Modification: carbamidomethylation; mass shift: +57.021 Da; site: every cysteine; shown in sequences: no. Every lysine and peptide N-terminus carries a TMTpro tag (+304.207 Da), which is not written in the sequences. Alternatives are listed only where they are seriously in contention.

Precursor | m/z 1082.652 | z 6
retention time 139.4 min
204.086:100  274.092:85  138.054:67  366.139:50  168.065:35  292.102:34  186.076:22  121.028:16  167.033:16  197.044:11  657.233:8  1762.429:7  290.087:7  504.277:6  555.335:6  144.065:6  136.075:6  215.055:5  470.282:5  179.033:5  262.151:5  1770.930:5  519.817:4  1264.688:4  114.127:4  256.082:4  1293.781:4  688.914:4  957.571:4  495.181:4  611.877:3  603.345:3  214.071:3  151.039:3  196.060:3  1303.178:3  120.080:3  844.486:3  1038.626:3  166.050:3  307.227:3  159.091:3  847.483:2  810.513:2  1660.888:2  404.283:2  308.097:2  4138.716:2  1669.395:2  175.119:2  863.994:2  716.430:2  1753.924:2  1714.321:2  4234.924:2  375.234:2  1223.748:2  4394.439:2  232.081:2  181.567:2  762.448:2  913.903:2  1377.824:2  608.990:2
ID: VVHAVEVALATFNAESN(+3168.09)GSYLQLVEISR via the M+2 peak
Certainty: 90%
Modified residues: an N-glycan of composition HexNAc5Hex6NeuAc3NeuGc1 on N17 | Monoisotopic mass: 6487.8641 Da | Explained intensity: 82% | Bonds covered: 17 of 27 | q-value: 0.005 | Protein match: Alpha-2-HS-glycoprotein (AHSG, P12763) | Position in protein: 160-187 | Measured neutral mass: 6489.868 Da (M+2 peak) | Residues whose order the peaks leave open: V2-V5, T11-A14, E15-N17, G18-Y20
Peak assignments: F immonium (120.080), Y immonium (136.075), oxonium HexNAc fragment (138.054), oxonium HexNAc fragment (144.065), oxonium HexNAc-2H2O (168.065), y1 (175.119), oxonium HexNAc-H2O (186.076), oxonium HexNAc (204.086), y2 (262.151), oxonium NeuAc-H2O (274.092), oxonium NeuGc-H2O (290.087), oxonium NeuAc (292.102), oxonium NeuGc (308.097), oxonium HexHexNAc (366.139), y3 (375.234), b1 (404.283), b6^2+ (470.282), y4 (504.277), b7^2+ (519.817), b8^2+ (555.335), y5 (603.345), b9^2+ (611.877), oxonium HexHexNAcNeuAc (657.233), b11-H2O^2+ (688.914), y6 (716.430), b12-H2O^2+ (762.448), b5 (810.513), y7 (844.486), b14^2+ (863.994), y8 (957.571), b7 (1038.626), y11 (1264.688), b10 (1293.781), b22^2+ (1303.178), Y0^2+ (1660.888), Y1^2+ (1762.429)

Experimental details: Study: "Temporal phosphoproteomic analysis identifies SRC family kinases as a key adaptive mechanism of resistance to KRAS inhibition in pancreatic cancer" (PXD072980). The sample analysed here came from Homo sapiens. Sample conditions: strain: SW1990; material: pancreatic cancer cells. The digesting enzyme was trypsin. Instrument: Orbitrap Exploris 480 (fragmentation by HCD).